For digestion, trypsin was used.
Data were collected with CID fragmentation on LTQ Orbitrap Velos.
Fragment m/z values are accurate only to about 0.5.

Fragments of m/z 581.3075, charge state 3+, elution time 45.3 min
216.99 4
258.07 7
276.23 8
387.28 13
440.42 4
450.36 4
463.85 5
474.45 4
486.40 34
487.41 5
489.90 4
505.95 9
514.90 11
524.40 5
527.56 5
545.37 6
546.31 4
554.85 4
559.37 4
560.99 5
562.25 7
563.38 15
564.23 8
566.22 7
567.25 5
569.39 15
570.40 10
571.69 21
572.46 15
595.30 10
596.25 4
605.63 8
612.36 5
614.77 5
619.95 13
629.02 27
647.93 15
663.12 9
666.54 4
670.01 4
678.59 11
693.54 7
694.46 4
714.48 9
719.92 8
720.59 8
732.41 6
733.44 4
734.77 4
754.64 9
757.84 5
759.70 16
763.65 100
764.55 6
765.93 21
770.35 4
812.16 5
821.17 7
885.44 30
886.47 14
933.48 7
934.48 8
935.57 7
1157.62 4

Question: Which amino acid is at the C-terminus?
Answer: Arginine, written R.

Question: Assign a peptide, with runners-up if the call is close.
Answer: TDSNDRPLEEVVIVR
Match confidence: 99%

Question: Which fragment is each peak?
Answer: 387.28 [y3] | 486.40 [y4] | 714.48 [y6] | 527.56 [y9^2] | 605.63 [y10^2] | 663.12 [y11^2] | 719.92 [y12^2] | 763.65 [y13^2] | 821.17 [y14^2] | 216.99 [b2] | 450.36 [b8^2] | 514.90 [b9^2] | 1157.62 [b10] | 629.02 [b11^2] | 678.59 [b12^2] | 754.64 [y13-18^2] | 505.95 [b9-18^2] | 619.95 [b11-18^2] | 276.23 [a3] | 487.41 [y4 iso1]